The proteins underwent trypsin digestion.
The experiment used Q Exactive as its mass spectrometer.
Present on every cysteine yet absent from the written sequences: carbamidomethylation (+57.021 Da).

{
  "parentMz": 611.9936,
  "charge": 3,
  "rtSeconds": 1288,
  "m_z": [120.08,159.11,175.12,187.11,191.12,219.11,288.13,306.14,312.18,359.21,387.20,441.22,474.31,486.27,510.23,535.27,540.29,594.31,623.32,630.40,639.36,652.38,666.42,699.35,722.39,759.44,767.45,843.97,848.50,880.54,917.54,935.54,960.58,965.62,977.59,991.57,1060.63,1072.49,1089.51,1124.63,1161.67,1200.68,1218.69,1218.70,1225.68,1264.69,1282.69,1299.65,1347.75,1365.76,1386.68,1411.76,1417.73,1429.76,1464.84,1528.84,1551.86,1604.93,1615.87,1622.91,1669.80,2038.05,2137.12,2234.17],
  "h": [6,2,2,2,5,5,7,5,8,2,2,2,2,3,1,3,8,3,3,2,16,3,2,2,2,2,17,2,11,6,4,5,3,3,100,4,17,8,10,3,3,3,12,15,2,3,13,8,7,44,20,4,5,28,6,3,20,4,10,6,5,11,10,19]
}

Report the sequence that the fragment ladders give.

For the precursor at m/z 611.9936 in charge state 3+, the neutral mass is 1832.959 Da.

y ladder from the C-terminus, baseline water + proton = 19.018:
y1 175.12: +156.10 = R
y2 312.18: +137.06 = H
y3 441.22: +129.04 = E
y4 540.29: +99.07 = V
y5 639.36: +99.07 = V
y6 767.45: +128.09 = K
y7 880.54: +113.09 = L/I
y8 977.59: +97.05 = P
y9 1124.63: +147.04 = M(+15.99)
y11 1282.69: +158.06 = maybe A + S, or G + T; order not shown
y12 1429.76: +147.07 = F
y13 1528.84: +99.08 = V
y14 1615.87: +87.03 = S
End of the y ladder to MH+: 218.10 = maybe A + F; order not shown

b fragments, read from the N-terminus, starting with one proton (1.007):
b2 219.11: +218.10 = maybe A + F; order not shown
b3 306.14: +87.03 = S

So far the sequence reads {218.10}SVF{158.06}M[Oxidation]PLKVVEHR, with masses in place of the unread parts. Leu and Ile weigh the same, so both are written L.

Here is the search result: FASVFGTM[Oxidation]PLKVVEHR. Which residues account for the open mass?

218.10: FA, 218.106 by calculation
158.06: GT, 158.069 by calculation
Calculated mass 1832.961 Da; observed 1832.959 Da.

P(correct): 99%
Peak assignments: Imm-F (120.08) | int. SV-CO (159.11) | y1 (175.12) | int. SV (187.11) | a2 (191.12) | b2 (219.11) | b3-H2O (288.13) | b3 (306.14) | y2 (312.18) | b4-H2O (387.20) | y3 (441.22) | int. M[Oxidation]PLK (486.27) | y4 (540.29) | y5 (639.36) | int. PLKVVE (666.42) | y6 (767.45) | y7 (880.54) | y8 (977.59) | y9-CH4SO (1060.63) | y9 (1124.63) | y10-CH4SO (1161.67) | y11-CH4SO (1218.69) | y11-H2O (1264.69) | y11 (1282.69) | y12-CH4SO (1365.76) | y12-H2O (1411.76) | y12 (1429.76) | y13-CH4SO (1464.84) | y13 (1528.84) | y14-CH4SO (1551.86) | y14 (1615.87) | y15-CH4SO (1622.91)
Probably co-isolated: DVPVVRLPADSPIPERGDLSCR [z=4] - y4 (535.27) | y9 (1089.51) | y11 (1299.65) | y12 (1386.68) | y15 (1669.80) | y18 (2038.05) | y19 (2137.12) | y20 (2234.17)